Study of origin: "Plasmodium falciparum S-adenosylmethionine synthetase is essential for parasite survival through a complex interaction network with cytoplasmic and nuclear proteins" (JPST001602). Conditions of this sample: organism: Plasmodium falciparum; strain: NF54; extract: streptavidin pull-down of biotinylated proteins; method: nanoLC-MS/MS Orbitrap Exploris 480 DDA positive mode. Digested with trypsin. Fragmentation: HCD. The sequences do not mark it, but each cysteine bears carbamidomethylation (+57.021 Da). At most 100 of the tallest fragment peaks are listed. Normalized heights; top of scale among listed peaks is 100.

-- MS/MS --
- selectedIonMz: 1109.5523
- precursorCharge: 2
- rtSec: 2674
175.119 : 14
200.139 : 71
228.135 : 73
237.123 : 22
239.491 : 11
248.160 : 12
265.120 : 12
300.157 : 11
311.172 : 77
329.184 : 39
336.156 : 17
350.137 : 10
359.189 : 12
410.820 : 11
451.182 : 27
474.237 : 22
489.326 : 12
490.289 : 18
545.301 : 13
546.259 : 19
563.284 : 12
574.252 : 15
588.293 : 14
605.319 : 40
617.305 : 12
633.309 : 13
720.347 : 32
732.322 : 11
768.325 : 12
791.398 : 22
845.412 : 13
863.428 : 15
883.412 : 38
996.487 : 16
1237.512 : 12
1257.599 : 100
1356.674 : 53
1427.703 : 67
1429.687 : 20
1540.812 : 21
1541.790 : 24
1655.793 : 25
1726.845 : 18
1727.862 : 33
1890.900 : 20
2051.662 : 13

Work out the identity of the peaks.
200.139 = a2, 228.135 = b2, 237.123 = int(TY-CO), 248.160 = y2, 265.120 = int(TY), 300.157 = int(ADL), 311.172 = b3-H2O, 329.184 = b3, 336.156 = int(TYA), 350.137 = int(YAD), 359.189 = y3-H2O, 451.182 = int(TYAD), 474.237 = b4-H2O, 490.289 = y4, 546.259 = b5-NH3, 563.284 = b5, 588.293 = y5-NH3, 605.319 = y5, 720.347 = y6, 791.398 = b7, 845.412 = b8-NH3, 883.412 = y7, 996.487 = y8, 1257.599 = y10, 1356.674 = y11, 1427.703 = y12, 1540.812 = y13, 1655.793 = y14, 1726.845 = y15, 1727.862 = y15 isotope

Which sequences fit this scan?
NLTYADLAVFNLYDDIETK (0.99)

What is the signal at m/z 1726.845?
m/z 1726.845 is y15: the last 15 residues (ADLAVFNLYDDIETK), charge 1+.

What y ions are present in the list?
y2, y4, y5, y6, y7, y8, y10, y11, y12, y13, y14 and y15.

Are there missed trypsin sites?
No.